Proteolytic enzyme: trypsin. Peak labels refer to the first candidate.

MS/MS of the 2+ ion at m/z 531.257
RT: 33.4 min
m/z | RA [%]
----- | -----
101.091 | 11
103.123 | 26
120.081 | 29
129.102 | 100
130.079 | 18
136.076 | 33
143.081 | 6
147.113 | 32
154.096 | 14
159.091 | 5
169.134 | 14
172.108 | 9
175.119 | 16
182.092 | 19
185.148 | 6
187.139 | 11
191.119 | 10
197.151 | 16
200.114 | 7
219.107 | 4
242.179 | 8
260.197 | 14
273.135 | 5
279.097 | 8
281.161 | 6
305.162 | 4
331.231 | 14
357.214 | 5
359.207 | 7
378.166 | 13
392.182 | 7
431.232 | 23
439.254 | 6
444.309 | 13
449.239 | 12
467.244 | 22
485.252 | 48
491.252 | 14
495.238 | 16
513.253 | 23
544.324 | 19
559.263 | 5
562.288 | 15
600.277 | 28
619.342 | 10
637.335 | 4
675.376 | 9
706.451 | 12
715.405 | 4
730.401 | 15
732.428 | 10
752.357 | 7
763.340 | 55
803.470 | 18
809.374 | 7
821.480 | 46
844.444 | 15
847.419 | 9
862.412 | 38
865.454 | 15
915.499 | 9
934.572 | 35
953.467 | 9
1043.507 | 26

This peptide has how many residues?
The peptide is 8 residues long.

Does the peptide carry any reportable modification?
No modification to report.

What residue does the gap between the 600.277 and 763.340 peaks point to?
The spacing of 163.063 matches tyrosine (Y), whose residue mass is 163.063.

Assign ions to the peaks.
120.081 → immonium F
136.076 → immonium Y
172.108 → a2
175.119 → y1
182.092 → b2-H2O
281.161 → b3-H2O
305.162 → y2-NH3
378.166 → internal VYD
485.252 → y3
600.277 → y4
763.340 → y5
862.412 → y6

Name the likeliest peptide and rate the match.
QAVYDYFR
Estimated confidence: very strong, 99%
Next best: none
Likely co-fragmented peptide: KLDYVLALK/2 at m/z 531.83, with y1 147.113, y2 260.197, b3 357.214, b5 619.342, y6 706.451, b6 732.428, b7 803.470, y7 821.480